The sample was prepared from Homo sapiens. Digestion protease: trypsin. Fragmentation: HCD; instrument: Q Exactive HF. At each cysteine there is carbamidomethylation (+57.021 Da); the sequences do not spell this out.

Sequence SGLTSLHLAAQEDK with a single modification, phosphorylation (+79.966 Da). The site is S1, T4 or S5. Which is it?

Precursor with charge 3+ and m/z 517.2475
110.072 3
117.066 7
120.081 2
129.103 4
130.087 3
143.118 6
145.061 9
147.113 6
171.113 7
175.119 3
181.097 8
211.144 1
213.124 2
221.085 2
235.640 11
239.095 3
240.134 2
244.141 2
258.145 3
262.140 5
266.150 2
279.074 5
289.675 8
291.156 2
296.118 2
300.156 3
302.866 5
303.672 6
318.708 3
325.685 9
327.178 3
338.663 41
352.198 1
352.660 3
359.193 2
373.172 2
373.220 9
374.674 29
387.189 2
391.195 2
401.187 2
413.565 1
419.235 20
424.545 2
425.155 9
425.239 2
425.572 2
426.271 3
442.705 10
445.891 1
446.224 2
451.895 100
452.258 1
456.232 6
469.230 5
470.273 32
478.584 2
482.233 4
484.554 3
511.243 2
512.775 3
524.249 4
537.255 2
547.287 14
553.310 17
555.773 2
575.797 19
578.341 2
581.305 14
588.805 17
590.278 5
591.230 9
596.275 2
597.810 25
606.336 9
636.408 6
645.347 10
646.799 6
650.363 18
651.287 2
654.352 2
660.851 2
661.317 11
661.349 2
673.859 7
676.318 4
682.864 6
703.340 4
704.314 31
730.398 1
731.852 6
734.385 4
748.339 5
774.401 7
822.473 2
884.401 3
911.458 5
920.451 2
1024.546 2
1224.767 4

S5 bears the modification, and the peptide is SGLTS(ph)LHLAAQEDK. On the basis of b4 at 359.193 and y10^2 at 596.275, the site that fits is S5, not T4. Supporting ion data: b2 at 145.061, y11^2 at 646.799 and y13^2 at 731.852. Fit: S5, not S1.

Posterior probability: 0.99
Fragment assignments:
110.072 immonium H
117.066 a2
129.103 y1-H2O
130.087 y1-NH3
145.061 b2
147.113 y1
240.134 b3-H2O
258.145 b3
262.140 y2
359.193 b4
373.172 y3-H2O
456.232 y8^2
469.230 y12^3
511.243 prec-H2O^3
512.775 y9^2
547.287 y10-H3PO4^2
590.278 y5
596.275 y10^2
597.810 y11-H3PO4^2
646.799 y11^2
654.352 y12-H3PO4^2
661.317 y6
682.864 y13-H3PO4^2
703.340 y12^2
731.852 y13^2
774.401 y7
911.458 y8
1024.546 y9